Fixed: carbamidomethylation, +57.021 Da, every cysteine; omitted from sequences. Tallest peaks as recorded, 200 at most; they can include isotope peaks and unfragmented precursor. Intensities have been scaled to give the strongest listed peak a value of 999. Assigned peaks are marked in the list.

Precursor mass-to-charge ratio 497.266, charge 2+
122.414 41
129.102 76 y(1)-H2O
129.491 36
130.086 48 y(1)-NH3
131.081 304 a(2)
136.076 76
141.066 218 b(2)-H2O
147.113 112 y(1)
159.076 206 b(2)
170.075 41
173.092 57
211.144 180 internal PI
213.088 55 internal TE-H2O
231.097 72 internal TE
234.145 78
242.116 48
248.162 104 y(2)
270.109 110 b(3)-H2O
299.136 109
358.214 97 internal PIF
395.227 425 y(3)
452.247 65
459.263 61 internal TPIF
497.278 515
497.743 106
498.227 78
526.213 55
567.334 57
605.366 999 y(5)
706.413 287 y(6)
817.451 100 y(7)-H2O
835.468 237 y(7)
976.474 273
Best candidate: GTETPIFTK - 99%
Molecular formula: C45H72N10O15 | Explained intensity: 69% | Bond coverage: 6 of 8 | Species: Trichoplusia ni | Neutral mass: 992.517 Da

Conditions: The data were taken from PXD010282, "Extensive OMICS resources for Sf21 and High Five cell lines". The study covers Spodoptera frugiperda and Trichoplusia ni. Experimental condition: strain: High Five; material: cells; extract: tryptic peptides, high pH reversed-phase prefractionated; method: MaxQuant Andromeda peak list, HCD FTMS. Protease: trypsin. Fragment m/z values are singly charged equivalents where a charge could be assigned, and as recorded otherwise.